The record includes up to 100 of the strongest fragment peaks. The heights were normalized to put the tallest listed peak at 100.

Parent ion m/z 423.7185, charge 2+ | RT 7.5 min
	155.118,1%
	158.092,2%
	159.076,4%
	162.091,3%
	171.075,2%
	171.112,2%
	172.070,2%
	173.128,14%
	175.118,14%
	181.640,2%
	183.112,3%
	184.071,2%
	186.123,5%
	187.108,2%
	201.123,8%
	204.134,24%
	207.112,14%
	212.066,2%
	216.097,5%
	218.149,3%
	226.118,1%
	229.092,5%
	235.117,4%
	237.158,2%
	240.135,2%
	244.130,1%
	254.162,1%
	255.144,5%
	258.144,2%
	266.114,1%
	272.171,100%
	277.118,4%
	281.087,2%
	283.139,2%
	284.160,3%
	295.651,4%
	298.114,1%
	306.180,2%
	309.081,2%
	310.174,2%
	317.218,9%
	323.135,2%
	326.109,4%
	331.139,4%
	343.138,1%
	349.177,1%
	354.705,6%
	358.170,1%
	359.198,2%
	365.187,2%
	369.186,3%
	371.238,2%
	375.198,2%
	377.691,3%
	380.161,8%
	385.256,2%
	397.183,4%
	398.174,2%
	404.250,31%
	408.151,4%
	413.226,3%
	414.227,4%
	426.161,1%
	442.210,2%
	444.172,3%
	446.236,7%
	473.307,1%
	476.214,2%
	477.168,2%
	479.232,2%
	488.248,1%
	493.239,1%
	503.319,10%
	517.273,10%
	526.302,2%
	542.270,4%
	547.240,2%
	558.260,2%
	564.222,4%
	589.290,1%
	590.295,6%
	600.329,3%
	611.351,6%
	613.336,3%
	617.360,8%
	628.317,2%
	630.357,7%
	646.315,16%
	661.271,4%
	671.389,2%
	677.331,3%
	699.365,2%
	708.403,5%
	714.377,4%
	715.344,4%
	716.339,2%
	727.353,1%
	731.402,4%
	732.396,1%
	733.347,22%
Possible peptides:
#1 LSGTTDPR (secure, 99%)
Molecular formula: C34H59N11O14 | Monoisotopic mass: 845.4243 Da | Share of listed intensity explained: 38% | Backbone bonds with an ion: 6 of 7 | Species: Saccharomyces cerevisiae | Order not shown by the fragments: T5-D6
Fragment assignments: 158.092 (y(1)-NH3+), 173.128 (a(2)+), 175.118 (y(1)+), 183.112 (b(2)-H2O+), 201.123 (b(2)+), 240.135 (b(3)-H2O+), 254.162 (y(2)-H2O+), 255.144 (y(2)-NH3+), 258.144 (b(3)+), 272.171 (y(2)+), 358.170 (y(7)-H2O++), 369.186 (y(3)-H2O+), 488.248 (y(4)+), 589.290 (y(5)+), 646.315 (y(6)+), 715.344 (y(7)-H2O+), 733.347 (y(7)+)
Probably co-isolated: GGNNVSLGK [z=2] - 204.134 (y(2)+), 229.092 (b(3)+), 317.218 (y(3)+), 343.138 (b(4)+), 404.250 (y(4)+), 503.319 (y(5)+), 617.360 (y(6)+), 731.402 (y(7)+)

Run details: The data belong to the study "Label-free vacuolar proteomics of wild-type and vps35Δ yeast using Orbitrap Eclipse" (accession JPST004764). Species: Saccharomyces cerevisiae. Conditions of this sample: strain: BY4741; material: isolated vacuoles; genotype: vps35 deletion; time: stationary phase. Enzyme used for proteolysis: trypsin. The spectra come from Orbitrap Eclipse, and fragmentation was by HCD.